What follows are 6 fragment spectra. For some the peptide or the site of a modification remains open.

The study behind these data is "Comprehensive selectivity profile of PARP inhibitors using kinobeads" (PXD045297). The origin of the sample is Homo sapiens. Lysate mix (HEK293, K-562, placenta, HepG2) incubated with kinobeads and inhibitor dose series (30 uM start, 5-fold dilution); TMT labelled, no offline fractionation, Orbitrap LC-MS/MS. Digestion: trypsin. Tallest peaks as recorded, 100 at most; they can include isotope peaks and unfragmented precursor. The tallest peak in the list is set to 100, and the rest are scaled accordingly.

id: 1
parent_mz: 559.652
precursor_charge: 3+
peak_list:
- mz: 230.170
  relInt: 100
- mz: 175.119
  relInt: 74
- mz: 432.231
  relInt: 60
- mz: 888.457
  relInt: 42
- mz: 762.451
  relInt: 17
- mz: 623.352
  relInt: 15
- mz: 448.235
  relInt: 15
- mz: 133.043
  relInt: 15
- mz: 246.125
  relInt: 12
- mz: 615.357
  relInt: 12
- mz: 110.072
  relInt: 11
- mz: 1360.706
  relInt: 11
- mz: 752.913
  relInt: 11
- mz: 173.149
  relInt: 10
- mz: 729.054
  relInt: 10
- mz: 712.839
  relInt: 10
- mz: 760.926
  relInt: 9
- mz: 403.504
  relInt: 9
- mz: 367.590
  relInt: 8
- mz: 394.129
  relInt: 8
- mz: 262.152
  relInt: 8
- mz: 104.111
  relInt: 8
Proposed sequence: [+229.1629]-SDK[+229.1629]PLTEC[+57.0215]IR
Match probability: 70%
Neutral mass: 1675.934 Da
Peak labels: C(cam) immonium (133.043), y1 (175.119), tag ion (230.170), b2 (432.231), y3 (448.235), b7²⁺ (615.357), y8²⁺ (623.352), y7 (888.457)

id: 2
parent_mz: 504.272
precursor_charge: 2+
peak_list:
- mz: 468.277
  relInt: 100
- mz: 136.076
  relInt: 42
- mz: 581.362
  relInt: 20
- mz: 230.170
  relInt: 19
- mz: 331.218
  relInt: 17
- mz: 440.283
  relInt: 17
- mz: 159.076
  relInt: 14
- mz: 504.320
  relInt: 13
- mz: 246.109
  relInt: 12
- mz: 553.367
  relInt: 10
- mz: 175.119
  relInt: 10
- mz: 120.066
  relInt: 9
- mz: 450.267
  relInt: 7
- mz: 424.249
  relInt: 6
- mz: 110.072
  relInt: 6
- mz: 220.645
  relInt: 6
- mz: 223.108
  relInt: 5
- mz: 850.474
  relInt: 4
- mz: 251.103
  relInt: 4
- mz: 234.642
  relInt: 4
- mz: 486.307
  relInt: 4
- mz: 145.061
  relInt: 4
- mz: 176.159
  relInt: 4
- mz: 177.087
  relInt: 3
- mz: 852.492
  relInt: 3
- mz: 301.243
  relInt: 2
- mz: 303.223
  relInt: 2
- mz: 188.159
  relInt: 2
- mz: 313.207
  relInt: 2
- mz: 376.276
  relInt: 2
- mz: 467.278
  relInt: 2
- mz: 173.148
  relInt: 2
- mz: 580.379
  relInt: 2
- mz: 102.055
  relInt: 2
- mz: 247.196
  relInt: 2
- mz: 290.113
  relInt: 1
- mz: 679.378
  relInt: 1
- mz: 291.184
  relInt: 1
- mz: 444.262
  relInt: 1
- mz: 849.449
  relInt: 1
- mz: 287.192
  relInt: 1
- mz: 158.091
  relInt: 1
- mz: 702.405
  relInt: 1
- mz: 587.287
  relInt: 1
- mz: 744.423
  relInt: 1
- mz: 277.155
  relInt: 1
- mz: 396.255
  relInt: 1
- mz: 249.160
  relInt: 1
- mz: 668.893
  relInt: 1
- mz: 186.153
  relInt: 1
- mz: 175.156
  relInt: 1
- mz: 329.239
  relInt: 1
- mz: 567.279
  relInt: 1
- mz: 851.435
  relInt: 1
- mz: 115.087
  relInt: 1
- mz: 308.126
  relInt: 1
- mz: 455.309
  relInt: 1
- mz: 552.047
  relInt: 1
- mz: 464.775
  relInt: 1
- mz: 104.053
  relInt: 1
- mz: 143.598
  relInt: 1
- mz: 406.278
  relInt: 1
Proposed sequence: [+229.1629]-THIYSGT
Match probability: 99%
Modifications: a TMT 6/10/11-plex tag on the N-terminus
Matched intensity: 77%
Species: Homo sapiens
Neutral mass: 1006.529 Da
Peak labels: y1-H2O (102.055), H immonium (110.072), y1 (120.066), Y immonium (136.076), int. SG (145.061), y2-H2O (159.076), y2 (177.087), int. YS-CO (223.108), tag ion (230.170), y3-H2O (246.109), int. IY-CO (249.160), int. YS (251.103), int. IY (277.155), int. YSG-H2O (290.113), a1 (303.223), int. YSG (308.126), b1 (331.218), a2 (440.283), b2-H2O (450.267), b2 (468.277), a3 (553.367), b3 (581.362), b4 (744.423)

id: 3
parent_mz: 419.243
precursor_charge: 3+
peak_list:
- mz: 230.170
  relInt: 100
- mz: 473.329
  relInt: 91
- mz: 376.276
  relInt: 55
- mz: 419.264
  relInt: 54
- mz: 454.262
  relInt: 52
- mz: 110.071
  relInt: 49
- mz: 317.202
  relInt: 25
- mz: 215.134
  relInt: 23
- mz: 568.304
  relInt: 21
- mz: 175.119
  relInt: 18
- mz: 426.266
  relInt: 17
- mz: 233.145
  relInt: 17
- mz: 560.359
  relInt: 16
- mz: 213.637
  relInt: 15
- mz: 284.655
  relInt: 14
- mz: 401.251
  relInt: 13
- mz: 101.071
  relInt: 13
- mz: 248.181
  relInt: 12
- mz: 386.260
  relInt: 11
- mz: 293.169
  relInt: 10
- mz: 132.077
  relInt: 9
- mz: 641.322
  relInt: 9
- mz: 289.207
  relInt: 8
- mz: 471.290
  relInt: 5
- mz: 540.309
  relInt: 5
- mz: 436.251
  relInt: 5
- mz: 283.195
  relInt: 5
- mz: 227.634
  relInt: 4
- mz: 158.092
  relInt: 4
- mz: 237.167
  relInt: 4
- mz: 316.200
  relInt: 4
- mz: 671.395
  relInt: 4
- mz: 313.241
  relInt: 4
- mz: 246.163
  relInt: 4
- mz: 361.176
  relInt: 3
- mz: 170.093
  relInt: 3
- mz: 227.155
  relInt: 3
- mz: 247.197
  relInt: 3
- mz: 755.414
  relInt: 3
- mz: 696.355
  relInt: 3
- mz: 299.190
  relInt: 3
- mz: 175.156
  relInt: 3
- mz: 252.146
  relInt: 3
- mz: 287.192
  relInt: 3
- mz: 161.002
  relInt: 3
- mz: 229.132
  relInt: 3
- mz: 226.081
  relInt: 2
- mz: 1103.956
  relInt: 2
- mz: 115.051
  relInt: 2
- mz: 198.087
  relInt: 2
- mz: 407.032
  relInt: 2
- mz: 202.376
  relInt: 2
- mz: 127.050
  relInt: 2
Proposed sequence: [+229.1629]-SHNQSPK[+229.1629]
Match probability: 98%
Modifications: a TMT 6/10/11-plex tag on the N-terminus and a TMT 6/10/11-plex tag on K7
Matched intensity: 64%
Species: Homo sapiens
Neutral mass: 1254.707 Da
Peak labels: Q immonium (101.071), H immonium (110.071), b2²⁺ (227.634), tag ion (230.170), y2²⁺ (237.167), b3²⁺ (284.655), a1 (289.207), b1 (317.202), y1 (376.276), a2 (426.266), b2-H2O (436.251), b2 (454.262), y2 (473.329), a3 (540.309), y3 (560.359), b3 (568.304), y4-NH3 (671.395)

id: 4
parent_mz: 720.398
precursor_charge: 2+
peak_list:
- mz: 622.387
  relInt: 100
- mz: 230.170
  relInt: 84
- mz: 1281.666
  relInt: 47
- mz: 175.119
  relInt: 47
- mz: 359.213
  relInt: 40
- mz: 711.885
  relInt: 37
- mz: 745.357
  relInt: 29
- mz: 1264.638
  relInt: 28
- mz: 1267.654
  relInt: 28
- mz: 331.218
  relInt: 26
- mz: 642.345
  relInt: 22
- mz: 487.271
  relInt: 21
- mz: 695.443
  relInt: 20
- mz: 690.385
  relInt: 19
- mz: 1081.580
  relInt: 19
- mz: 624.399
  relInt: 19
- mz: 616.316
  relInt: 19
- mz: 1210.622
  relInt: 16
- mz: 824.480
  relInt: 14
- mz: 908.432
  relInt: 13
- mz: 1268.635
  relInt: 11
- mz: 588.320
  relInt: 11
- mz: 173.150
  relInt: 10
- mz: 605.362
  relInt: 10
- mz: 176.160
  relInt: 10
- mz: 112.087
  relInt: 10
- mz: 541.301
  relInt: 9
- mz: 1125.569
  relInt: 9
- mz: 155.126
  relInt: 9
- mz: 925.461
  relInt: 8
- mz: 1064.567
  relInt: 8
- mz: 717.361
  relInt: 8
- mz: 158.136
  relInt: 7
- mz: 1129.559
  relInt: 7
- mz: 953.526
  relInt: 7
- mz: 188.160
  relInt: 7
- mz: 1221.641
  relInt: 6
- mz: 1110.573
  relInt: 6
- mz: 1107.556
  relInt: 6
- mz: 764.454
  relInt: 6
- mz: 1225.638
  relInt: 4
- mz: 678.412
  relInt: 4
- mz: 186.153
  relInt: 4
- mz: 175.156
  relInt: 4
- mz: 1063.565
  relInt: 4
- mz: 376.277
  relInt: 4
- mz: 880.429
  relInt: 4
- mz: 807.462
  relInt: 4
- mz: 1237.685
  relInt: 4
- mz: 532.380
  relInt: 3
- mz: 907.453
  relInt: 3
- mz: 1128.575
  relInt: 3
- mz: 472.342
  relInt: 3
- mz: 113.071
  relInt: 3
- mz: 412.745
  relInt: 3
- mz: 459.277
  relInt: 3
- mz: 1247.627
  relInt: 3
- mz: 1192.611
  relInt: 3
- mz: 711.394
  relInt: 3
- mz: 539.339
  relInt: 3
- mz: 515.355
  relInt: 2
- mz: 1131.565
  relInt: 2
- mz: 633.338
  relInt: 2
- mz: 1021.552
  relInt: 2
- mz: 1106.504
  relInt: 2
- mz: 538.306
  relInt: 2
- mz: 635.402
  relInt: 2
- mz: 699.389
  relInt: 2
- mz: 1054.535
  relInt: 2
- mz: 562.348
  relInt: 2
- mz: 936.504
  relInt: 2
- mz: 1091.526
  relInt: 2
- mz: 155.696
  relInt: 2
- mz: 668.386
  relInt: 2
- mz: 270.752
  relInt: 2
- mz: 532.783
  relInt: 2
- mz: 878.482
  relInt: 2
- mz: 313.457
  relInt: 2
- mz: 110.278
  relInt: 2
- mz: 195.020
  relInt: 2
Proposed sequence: [+229.1629]-EQEEYK[+229.1629]R
Match probability: 99%
Modifications: a TMT 6/10/11-plex tag on the N-terminus and a TMT 6/10/11-plex tag on K6
Matched intensity: 50%
Neutral mass: 1438.781 Da
Peak labels: R-NH3 immonium (112.087), y1 (175.119), tag ion (230.170), a1 (331.218), b1 (359.213), y4²⁺ (412.745), a2 (459.277), b2 (487.271), y2-NH3 (515.355), y2 (532.380), y6-NH3²⁺ (532.783), y6²⁺ (541.301), a3 (588.320), b3 (616.316), b6²⁺ (633.338), y3-NH3 (678.412), y3 (695.443), precursor-H2O²⁺ (711.394), precursor-NH3²⁺ (711.885), a4 (717.361), b4 (745.357), y4-NH3 (807.462), y4 (824.480), a5 (880.429), b5 (908.432), y5-NH3 (936.504), y5 (953.526), y6-H2O (1063.565), y6-NH3 (1064.567), y6 (1081.580)

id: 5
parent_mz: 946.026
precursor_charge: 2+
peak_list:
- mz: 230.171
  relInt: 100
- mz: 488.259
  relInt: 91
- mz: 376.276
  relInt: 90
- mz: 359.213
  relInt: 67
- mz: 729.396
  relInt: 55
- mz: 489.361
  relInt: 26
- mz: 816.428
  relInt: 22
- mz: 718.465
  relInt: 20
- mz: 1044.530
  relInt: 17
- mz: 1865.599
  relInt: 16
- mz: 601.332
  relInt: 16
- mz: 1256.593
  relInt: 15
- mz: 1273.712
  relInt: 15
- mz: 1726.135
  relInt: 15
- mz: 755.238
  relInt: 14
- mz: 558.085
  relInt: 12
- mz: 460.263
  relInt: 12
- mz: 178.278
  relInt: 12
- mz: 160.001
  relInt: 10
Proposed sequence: [+229.1629]-EEIQSVEETQIK[+229.1629]
Match probability: 99%
Modifications: a TMT 6/10/11-plex tag on the N-terminus and a TMT 6/10/11-plex tag on K12
Matched intensity: 83%
Species: Homo sapiens
Neutral mass: 1890.037 Da
Peak labels: tag ion (230.171), b1 (359.213), y1 (376.276), a2 (460.263), b2 (488.259), y2 (489.361), b3 (601.332), y4 (718.465), b4 (729.396), b5 (816.428), b7 (1044.530)

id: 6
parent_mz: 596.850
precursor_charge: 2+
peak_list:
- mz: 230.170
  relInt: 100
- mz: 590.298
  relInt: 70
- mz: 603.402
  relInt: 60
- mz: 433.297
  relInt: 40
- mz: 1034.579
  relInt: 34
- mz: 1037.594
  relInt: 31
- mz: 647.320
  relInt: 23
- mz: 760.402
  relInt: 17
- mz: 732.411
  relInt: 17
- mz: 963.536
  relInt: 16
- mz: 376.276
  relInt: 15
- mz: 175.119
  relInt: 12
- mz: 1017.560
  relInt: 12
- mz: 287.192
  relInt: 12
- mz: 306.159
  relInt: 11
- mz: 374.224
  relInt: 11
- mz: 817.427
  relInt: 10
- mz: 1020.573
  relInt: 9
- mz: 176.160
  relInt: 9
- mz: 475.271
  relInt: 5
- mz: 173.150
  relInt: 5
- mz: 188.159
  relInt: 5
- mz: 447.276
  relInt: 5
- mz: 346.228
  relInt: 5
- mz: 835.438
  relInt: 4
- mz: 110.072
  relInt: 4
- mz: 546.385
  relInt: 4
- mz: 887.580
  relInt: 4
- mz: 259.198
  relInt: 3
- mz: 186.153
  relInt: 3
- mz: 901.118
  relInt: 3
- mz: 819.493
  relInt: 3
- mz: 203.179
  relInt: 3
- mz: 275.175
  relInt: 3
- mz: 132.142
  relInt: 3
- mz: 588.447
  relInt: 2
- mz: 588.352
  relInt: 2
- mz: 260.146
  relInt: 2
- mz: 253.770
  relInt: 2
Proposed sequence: [+229.1629]-GSTDGIGK[+229.1629]
Match probability: 99%
Modifications: a TMT 6/10/11-plex tag on the N-terminus and a TMT 6/10/11-plex tag on K8
Matched intensity: 68%
Species: Homo sapiens
Neutral mass: 1191.685 Da
Peak labels: tag ion (230.170), a1 (259.198), b1 (287.192), a2 (346.228), b2 (374.224), y1 (376.276), y2 (433.297), a3 (447.276), b3 (475.271), y3 (546.385), b4 (590.298), y4 (603.402), b5 (647.320), a6 (732.411), b6 (760.402), b7 (817.427)